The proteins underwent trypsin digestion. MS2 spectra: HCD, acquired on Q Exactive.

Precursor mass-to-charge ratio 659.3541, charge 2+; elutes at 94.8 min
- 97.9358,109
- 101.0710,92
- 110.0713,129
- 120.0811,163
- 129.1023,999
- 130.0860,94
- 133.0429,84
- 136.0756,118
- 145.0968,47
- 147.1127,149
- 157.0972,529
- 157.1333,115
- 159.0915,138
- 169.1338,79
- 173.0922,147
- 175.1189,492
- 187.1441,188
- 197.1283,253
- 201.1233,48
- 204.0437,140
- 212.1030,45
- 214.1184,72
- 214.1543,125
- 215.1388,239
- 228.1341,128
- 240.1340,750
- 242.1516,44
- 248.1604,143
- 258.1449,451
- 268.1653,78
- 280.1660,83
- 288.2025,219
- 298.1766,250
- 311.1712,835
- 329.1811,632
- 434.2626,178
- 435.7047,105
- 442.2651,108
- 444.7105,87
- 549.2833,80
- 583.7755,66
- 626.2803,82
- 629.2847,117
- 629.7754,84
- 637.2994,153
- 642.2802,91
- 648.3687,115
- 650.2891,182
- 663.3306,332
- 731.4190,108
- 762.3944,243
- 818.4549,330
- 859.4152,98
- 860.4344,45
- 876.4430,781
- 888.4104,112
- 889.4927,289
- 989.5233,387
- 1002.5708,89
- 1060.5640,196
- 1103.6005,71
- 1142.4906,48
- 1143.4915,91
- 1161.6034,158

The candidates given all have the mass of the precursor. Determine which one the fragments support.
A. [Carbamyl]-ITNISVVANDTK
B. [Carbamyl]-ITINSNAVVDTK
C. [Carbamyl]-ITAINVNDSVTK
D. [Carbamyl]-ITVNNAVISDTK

C; [Carbamyl]-ITAINVNDSVTK. Matched fragment ions of the b and y series: 6 for A, 6 for B, 14 for C and 6 for D.

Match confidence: fairly high
Annotation:
a1	129.10
y1-NH3	130.09
TA-CO internal	145.10
y1	147.11
b1	157.10
TA internal	173.09
VT internal	201.12
NV internal	214.12
IN internal	228.13
b2-H2O	240.13
y2	248.16
b2	258.14
b3-H2O	311.17
b3	329.18
y4	434.26
b4	442.27
y5	549.28
y6	663.33
y7	762.39
y8-NH3	859.42
y8	876.44
y9	989.52
y10	1060.56
y11	1161.60